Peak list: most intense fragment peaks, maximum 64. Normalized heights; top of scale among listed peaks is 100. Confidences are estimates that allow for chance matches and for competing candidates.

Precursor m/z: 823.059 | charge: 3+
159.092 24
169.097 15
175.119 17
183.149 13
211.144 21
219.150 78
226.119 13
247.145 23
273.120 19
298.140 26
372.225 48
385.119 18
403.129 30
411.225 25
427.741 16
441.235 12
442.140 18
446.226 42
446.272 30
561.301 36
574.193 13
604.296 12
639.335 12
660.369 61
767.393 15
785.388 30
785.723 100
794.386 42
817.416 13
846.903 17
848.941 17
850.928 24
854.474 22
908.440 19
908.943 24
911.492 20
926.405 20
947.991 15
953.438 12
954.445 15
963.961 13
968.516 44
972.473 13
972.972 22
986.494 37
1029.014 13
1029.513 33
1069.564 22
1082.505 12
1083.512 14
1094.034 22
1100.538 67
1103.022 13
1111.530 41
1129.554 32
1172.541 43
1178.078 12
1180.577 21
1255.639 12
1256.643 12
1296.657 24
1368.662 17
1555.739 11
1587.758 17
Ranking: {"C(pyrocam)SATGNPTPTLEWTGGPSGQLPQK": "35%"}
Annotation: y3+ (372.225); y8+ (854.474); y8++ (427.741); y9+ (911.492); y10+ (968.516); y11+ (1069.564); y12+ (1255.639); b4+ (403.129); b6+ (574.193); b4-H2O+ (385.119); b5-H2O+ (442.140); immonium W (159.092); y12+ iso1 (1256.643)

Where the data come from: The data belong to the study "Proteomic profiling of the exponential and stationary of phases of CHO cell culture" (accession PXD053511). The sample originates from Cricetulus griseus. Sample details: strain: CHO-K1GS (non-antibody producing); material: cell pellet; medium: CD FortiCHO with 4 mM L-glutamine; treatment: cycloheximide before harvest; dose: 100 µg/ml for 5 min; time: 96 h (exponential phase). Digestion of the proteins employed trypsin. Peptides were fragmented with HCD and the spectra were recorded on Orbitrap Eclipse.